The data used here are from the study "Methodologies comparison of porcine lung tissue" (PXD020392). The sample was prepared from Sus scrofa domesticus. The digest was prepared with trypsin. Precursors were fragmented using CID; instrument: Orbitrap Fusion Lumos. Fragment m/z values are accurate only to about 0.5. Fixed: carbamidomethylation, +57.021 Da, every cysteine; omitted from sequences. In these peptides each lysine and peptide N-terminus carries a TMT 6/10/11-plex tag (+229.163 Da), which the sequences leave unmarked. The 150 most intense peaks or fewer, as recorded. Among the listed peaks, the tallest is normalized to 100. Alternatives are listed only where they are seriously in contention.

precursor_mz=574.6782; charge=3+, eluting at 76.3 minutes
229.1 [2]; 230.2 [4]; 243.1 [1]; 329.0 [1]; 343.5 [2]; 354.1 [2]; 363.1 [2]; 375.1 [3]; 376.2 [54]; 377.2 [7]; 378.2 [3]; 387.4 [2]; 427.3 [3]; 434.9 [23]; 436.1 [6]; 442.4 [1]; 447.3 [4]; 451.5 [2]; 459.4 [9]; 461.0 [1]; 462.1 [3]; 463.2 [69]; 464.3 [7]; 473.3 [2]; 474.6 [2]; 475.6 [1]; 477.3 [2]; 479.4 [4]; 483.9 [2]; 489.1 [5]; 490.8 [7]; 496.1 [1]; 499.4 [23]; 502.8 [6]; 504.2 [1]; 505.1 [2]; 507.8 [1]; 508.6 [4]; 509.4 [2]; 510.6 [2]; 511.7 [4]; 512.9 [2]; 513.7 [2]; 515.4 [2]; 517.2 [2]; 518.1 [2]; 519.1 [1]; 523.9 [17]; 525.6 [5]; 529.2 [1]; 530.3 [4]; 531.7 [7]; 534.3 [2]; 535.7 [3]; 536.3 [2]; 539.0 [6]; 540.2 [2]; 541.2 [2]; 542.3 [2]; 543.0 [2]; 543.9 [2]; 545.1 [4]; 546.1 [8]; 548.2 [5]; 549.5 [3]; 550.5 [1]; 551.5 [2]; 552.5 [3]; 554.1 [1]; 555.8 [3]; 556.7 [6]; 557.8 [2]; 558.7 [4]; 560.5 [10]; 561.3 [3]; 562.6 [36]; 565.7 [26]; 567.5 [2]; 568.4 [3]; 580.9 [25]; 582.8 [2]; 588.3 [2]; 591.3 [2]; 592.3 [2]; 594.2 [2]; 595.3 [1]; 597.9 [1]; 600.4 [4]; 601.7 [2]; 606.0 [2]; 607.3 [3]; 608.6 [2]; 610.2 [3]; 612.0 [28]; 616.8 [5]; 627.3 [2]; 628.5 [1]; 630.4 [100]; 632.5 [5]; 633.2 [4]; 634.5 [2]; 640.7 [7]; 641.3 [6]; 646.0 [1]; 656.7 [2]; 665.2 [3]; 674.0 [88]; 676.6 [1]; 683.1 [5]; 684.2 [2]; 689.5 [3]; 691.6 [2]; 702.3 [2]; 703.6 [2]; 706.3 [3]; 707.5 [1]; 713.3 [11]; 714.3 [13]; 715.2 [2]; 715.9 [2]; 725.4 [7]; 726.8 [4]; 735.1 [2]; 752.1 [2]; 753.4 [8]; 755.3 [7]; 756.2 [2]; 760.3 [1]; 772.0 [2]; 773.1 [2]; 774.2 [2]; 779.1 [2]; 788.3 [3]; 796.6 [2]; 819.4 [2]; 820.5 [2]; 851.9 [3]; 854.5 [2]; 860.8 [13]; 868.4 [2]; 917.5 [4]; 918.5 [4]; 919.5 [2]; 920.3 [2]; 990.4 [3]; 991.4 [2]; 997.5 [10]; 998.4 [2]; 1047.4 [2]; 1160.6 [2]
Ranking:
#1 INIGGALEYVSK	0.99
PTMs: only the fixed ones
Elemental formula: C73[13C]8H134N16[15N]2O22
Explained intensity: 46%
Cleavages seen: 7 of 11
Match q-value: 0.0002
Order taken from the database: I1-G4, G5-A6
Explained peaks: 630.4 = b10++; 674.0 = b11++; 463.2 = y2+; 376.2 = y1+; 580.9 = b9++; 499.4 = b8++; 434.9 = b7++; 997.5 = b8+; 755.3 = b6+; 464.3 = y2+ M+1; 725.4 = y4+; 377.2 = y1+ M+1; 1160.6 = b9+; 854.5 = y5+; 627.3 = b4+; 998.4 = b8+ M+1; 756.2 = b6+ M+1